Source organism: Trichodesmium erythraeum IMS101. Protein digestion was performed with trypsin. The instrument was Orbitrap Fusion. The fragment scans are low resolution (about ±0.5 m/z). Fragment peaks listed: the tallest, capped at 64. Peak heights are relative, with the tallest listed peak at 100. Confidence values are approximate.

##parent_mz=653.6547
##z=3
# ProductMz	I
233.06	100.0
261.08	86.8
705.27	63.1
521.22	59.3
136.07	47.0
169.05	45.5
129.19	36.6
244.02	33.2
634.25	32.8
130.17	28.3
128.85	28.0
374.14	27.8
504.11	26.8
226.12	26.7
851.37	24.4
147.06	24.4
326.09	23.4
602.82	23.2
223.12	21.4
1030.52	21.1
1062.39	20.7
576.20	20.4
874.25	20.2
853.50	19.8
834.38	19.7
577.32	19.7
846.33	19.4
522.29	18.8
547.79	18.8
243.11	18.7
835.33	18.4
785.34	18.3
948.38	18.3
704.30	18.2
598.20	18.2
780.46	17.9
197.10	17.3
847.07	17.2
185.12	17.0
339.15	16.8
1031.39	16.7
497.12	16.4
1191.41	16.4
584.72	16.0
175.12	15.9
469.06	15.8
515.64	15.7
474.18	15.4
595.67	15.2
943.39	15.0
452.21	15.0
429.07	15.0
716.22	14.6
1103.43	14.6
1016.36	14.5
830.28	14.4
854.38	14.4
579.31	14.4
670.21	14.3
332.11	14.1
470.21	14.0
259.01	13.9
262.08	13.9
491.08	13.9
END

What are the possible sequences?
#1 M(ox)LEESYKNNEAIFLNK (near certain)

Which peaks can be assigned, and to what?
136.07 = Y immonium | 147.06 = y1 | 233.06 = a2 | 243.11 = b2-H2O or y2-H2O | 244.02 = y2-NH3 or b2-NH3 | 261.08 = y2 or b2 | 374.14 = y3 | 497.12 = b8-H2O^2+ | 521.22 = y4 | 522.29 = y4 isotope | 595.67 = y10^2+ | 634.25 = y5 | 705.27 = y6 | 785.34 = y13^2+ | 834.38 = y7 | 948.38 = y8 | 1062.39 = y9